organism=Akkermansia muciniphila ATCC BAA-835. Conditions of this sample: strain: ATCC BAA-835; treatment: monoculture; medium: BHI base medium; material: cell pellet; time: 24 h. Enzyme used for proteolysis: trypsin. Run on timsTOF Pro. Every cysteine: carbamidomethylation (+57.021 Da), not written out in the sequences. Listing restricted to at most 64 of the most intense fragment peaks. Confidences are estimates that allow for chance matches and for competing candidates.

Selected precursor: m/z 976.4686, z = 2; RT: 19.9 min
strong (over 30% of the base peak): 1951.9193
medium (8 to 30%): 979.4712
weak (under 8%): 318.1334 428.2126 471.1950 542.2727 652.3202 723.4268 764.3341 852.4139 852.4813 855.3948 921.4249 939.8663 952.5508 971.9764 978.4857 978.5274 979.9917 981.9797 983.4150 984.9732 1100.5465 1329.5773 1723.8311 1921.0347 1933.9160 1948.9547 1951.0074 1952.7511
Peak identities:
mz,ion
471.1950,y3
852.4813,b8
1723.8311,y14
ID: EVKPDAVIVCPSWEWH
Estimated probability: 50%
Runners-up: none of these (50%)